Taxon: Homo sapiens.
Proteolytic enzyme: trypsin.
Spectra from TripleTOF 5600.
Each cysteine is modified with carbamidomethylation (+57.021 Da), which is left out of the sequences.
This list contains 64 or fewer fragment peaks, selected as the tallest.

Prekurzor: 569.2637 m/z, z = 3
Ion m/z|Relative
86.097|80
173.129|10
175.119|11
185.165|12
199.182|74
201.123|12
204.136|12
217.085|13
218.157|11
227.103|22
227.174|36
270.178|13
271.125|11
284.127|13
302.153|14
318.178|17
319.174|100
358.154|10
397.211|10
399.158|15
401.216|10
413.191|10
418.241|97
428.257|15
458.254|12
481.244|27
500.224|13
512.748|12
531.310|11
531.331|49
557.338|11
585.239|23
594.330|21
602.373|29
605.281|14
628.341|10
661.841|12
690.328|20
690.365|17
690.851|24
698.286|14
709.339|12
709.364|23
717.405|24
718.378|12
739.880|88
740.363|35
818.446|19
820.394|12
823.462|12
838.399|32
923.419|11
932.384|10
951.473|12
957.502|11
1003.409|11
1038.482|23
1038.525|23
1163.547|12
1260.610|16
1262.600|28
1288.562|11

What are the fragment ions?
175.119 y1 +R; 319.174 y3 +GS; 418.241 y4 +V; 531.331 y5 +L; 602.373 y6 +A; 717.405 y7 +D; 818.446 y8 +T; 399.158 b4; 585.239 b5 +W; 1288.562 b12; 302.153 y3-NH3; 401.216 y4-NH3; 413.191 internal PEW; 500.224 internal PEWS; 86.097 immonium L/I

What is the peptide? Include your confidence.
GDPEWSSETDALVGSR
How sure: almost certain

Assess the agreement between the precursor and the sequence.
The computed m/z is 569.2603; the error is therefore +6.0 ppm.

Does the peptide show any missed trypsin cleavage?
None.

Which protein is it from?
Transmembrane protein 179B (TMEM179B, Q7Z7N9), residues 200 to 215.

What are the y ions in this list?
y1, y3, y4, y5, y6, y7 and y8.